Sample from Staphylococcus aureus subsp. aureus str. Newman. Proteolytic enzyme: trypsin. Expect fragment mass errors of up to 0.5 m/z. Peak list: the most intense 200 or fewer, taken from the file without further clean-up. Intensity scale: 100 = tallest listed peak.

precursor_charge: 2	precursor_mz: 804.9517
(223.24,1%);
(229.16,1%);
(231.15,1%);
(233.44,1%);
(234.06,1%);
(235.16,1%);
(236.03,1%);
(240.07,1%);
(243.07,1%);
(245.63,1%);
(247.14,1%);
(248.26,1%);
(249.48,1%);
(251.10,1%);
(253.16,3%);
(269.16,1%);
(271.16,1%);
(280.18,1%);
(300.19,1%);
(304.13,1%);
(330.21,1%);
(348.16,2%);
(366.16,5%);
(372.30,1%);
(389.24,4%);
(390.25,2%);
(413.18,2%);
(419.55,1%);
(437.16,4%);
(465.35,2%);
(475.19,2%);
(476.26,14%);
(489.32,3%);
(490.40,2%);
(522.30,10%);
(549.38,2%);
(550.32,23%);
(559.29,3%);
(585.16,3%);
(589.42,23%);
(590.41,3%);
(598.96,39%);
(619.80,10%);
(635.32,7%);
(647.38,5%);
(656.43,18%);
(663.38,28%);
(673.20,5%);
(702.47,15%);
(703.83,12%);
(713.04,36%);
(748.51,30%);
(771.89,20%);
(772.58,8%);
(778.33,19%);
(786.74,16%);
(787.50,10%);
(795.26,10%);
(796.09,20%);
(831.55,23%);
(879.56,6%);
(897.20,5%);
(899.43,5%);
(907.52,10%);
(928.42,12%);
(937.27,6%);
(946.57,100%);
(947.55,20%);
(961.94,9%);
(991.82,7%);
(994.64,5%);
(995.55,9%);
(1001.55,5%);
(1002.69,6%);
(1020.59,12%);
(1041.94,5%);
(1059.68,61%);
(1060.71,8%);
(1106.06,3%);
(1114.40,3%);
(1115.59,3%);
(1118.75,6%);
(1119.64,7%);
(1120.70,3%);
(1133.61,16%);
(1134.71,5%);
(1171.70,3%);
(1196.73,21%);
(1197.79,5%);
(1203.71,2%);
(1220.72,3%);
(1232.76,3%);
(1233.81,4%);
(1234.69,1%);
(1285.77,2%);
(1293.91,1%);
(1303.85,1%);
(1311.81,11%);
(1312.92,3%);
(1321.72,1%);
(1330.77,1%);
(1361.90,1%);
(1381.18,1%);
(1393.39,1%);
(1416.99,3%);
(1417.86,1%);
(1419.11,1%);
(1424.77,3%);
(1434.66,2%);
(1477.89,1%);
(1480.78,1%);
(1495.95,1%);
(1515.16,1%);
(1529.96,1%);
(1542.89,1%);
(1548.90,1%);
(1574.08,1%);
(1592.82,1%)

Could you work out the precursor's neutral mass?
1607.889 Da. Working: subtract the proton mass 1.00728 from the m/z, then multiply by 2.

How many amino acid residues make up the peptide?
Its length is 14 residues.

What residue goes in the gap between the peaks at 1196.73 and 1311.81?
The observed gap, 115.08, agrees with the residue mass of aspartate (D), 115.03.

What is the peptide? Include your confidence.
1. IALDHIDEIISTIR	almost certain

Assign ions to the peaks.
y3+ at 389.24 | b4+ at 413.18 | y4+ at 476.26 | a5+ at 522.30 | b5+ at 550.32 | y5+ at 589.42 | y5+ isotope at 590.41 | y10++ at 598.96 | y11-H2O++ at 647.38 | y11++ at 656.43 | b6+ at 663.38 | y6+ at 702.47 | y12++ at 713.04 | y13++ at 748.51 | b7+ at 778.33 | prec-H2O++ at 796.09 | y7+ at 831.55 | a8+ at 879.56 | b8+ at 907.52 | y8+ at 946.57 | y8+ isotope at 947.55 | b9-H2O+ at 1002.69 | b9+ at 1020.59 | y9+ at 1059.68 | y9+ isotope at 1060.71 | b10+ at 1133.61 | b10+ isotope at 1134.71 | y10+ at 1196.73 | y10+ isotope at 1197.79 | b11+ at 1220.72 | y11+ at 1311.81 | y11+ isotope at 1312.92 | y12+ at 1424.77

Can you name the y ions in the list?
y3, y4, y5, y6, y7, y8, y9, y10, y11, y12 and y13.

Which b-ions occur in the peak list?
b4, b5, b6, b7, b8, b9, b10 and b11.

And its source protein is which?
DNA gyrase subunit A (gyrA, P20831), residues 386 to 399 (shared; other genes: 3).